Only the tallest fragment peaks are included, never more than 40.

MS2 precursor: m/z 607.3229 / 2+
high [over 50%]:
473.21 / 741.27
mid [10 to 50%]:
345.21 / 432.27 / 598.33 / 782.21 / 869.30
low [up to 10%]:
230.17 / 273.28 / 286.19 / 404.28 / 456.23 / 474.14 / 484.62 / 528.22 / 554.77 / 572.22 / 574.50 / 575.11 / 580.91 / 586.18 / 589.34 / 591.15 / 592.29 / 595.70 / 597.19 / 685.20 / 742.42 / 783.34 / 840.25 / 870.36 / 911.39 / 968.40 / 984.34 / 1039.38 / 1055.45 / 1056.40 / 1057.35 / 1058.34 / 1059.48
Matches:
#1 [TMT6plex]-DSPPDVAGAR (0.99)
Molecular formula: C48[13C]4H85N14[15N]O18; Theoretical neutral mass: 1212.6302 Da; Precursor error: +0.9 ppm; Explained intensity: 79%; Backbone bonds with an ion: 8 of 9; Protein: Probable arginine--tRNA ligase, mitochondrial (Rars2, Q3U186); Protein's organism: Mus musculus; Measured neutral mass: 1212.631 Da
Explained peaks: [(473.21, "y5+"), (685.20, "y7+ +PD"), (782.21, "y8+ +P"), (869.30, "y9+ +S"), (345.21, "b1+ +[TMT6plex]-D"), (432.27, "b2+ +S"), (741.27, "b5+ +PPD"), (840.25, "b6+ +V"), (911.39, "b7+ +A"), (968.40, "b8+ +G"), (1039.38, "b9+ +A"), (456.23, "y5-NH3+"), (404.28, "a2+"), (598.33, "precursor-H2O++"), (474.14, "y5+ isotope"), (742.42, "b5+ isotope"), (783.34, "y8+ isotope"), (870.36, "y9+ isotope")]

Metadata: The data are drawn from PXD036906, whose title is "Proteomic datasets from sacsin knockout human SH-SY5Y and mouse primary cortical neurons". The sample was sourced from Mus musculus. Enzyme used for proteolysis: trypsin. MS2 fragmentation method: CID. Fragments were measured at unit resolution, so match them within 0.5 m/z.